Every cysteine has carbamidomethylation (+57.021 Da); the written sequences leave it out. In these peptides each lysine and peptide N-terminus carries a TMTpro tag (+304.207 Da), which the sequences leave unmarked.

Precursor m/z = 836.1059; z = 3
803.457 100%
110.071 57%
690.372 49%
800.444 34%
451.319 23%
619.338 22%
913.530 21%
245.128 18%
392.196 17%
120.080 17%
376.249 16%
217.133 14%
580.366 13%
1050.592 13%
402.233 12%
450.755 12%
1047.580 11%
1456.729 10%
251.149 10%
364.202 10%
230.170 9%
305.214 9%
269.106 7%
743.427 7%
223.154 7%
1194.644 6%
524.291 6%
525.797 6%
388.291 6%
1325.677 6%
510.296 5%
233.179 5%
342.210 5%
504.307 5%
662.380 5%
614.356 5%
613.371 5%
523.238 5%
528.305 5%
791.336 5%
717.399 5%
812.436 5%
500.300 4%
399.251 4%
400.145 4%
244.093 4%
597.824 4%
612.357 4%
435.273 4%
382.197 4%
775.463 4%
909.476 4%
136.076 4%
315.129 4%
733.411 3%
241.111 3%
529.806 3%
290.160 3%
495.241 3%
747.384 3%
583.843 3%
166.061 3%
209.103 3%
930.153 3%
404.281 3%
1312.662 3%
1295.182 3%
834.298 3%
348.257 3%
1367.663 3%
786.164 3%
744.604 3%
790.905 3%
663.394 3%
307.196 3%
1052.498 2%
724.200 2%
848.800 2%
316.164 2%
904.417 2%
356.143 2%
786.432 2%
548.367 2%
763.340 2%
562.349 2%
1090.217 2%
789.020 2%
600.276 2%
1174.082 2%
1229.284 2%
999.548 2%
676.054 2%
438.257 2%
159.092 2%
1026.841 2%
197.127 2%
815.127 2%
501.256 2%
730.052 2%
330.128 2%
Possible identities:
- AQDALPFFMMHLGYEK (0.99)
Modifications: only the fixed ones
Formula: C104[13C]14H178N22[15N]4O29S2
Monoisotopic mass: 2505.3046 Da
Precursor mass error: -3.5 ppm
Matched intensity: 71%
Bond coverage: 14 of 15
Taxon: Homo sapiens
Measured neutral mass: 2505.296 Da
Annotation: Imm-H 110.071 | Imm-F 120.080 | Imm-Y 136.076 | int PF-CO 217.133 | int HL-CO 223.154 | int MH-CO 241.111 | int QD 244.093 | int PF 245.128 | int HL 251.149 | int MH 269.106 | cleaved tag 305.214 | int QDA 315.129 | a1 348.257 | b1 376.249 | int PFF 392.196 | int MMH 400.145 | y1 451.319 | b2 504.307 | int PFFM 523.238 | y6++ 525.797 | y2-H2O 562.349 | y2 580.366 | b3 619.338 | a4 662.380 | b4 690.372 | y3 743.427 | a5 775.463 | b5-NH3 786.432 | int PFFMMH 791.336 | y4 800.444 | b5 803.457 | y5 913.530 | b7 1047.580 | y6 1050.592 | b8 1194.644 | y8 1312.662 | b9 1325.677 | b10 1456.729

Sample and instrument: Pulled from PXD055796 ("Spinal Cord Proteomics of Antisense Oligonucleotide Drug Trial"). Species: Homo sapiens. Protein digestion was performed with trypsin. The fragmentation method was HCD, and the measurements were made on Orbitrap Astral.